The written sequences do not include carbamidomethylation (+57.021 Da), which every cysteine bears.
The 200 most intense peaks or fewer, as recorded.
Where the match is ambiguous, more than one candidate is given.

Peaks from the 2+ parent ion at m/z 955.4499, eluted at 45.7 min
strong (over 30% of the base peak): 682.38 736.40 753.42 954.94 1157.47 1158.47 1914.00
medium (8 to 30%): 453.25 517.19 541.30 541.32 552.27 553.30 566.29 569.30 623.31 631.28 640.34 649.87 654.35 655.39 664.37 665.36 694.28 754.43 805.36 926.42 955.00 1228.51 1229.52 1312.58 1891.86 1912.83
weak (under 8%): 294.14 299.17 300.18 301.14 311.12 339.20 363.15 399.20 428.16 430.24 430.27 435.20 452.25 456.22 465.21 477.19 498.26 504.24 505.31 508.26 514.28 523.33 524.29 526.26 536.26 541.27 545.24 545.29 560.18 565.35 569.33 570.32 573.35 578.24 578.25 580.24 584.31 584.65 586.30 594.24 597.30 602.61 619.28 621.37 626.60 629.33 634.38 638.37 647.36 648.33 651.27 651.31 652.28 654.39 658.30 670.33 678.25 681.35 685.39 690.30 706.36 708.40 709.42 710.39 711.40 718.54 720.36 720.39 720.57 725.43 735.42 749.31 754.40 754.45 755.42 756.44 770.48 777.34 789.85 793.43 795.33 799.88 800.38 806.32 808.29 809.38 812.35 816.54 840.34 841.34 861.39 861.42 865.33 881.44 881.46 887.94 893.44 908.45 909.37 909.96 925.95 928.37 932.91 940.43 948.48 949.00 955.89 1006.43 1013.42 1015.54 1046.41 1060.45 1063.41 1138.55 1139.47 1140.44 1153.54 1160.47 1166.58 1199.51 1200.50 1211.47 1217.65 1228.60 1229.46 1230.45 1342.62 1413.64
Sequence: GINVNAIAPGYFDTNNTE (0.90)
PTMs: none
Chemical formula: C83H124N22O30
Precursor error: -0.1 ppm
Bonds covered: 9 of 17
Taxon: Caulobacter vibrioides
Observed mass: 1908.885 Da
Order not fixed by the main ion series: G1-N5, P9-Y11, N16-E18
Ions assigned:
| m/z | ion |
|---|---|
| 299.17 | int. NAI |
| 363.15 | y3 |
| 399.20 | int. NVNA |
| 465.21 | int. PGYF |
| 477.19 | y4 |
| 498.26 | b5 |
| 552.27 | b6-NH3 |
| 569.30 | b6 |
| 578.24 | y5 |
| 580.24 | int. PGYFD |
| 654.39 | a7 |
| 664.37 | b7-H2O |
| 665.36 | b7-NH3 |
| 682.38 | b7 |
| 725.43 | a8 |
| 735.42 | b8-H2O |
| 736.40 | b8-NH3 |
| 753.42 | b8 |
| 754.43 | b8 isotope |
| 840.34 | y7 |
| 841.34 | y7 isotope |
| 1139.47 | y10-H2O |
| 1140.44 | y10-NH3 |
| 1157.47 | y10 |
| 1158.47 | y10 isotope |
| 1211.47 | y11-NH3 |
| 1217.65 | b12 |
| 1228.51 | y11 |
| 1229.52 | y11 isotope |

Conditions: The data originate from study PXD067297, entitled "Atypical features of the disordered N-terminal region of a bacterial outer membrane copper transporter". Derived from Caulobacter vibrioides NA1000. Recorded for this sample: strain: NA1000; medium: PYE. The protease used was trypsin. The measurements were made on timsTOF Pro.